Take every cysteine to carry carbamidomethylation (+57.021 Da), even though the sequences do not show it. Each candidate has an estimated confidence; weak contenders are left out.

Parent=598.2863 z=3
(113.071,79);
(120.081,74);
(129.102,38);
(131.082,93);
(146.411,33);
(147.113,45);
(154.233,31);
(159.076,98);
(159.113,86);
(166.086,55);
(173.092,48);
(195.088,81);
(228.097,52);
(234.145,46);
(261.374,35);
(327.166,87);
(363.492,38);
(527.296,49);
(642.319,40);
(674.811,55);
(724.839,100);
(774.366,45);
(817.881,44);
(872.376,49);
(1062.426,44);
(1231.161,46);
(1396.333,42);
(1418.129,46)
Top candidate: GTSVTAFEKDDN(deam)GHVSK
Estimated probability: 98%
Modified residues: deamidation on N12; Monoisotopic mass: 1791.8275 Da; Precursor mass error: +5.3 ppm; Cleavages seen: 8 of 16; Precursor neutral mass: 1791.837 Da; Order not fixed by the main ion series: G1-T2, T5-K9, G13-V15
Assigned peaks: 120.081 Imm-F, 129.102 y1-H2O, 131.082 a2, 147.113 y1, 159.076 b2, 173.092 internal-TA, 195.088 internal-GH, 228.097 b3-H2O, 234.145 y2, 327.166 b4-H2O, 527.296 y5, 642.319 y6, 724.839 y13²⁺, 774.366 y14²⁺, 817.881 y15²⁺, 872.376 y8

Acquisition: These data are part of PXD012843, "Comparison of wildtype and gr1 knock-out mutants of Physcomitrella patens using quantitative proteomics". Species: Physcomitrium patens. Sample conditions: material: protonema; treatment: high light; time: 1 h; mixed genotypes: wild type background (plastid roGFP2 sensor line) and gr1 knockout. Enzymatic digestion was performed using trypsin. Spectra were recorded on Q Exactive using HCD fragmentation.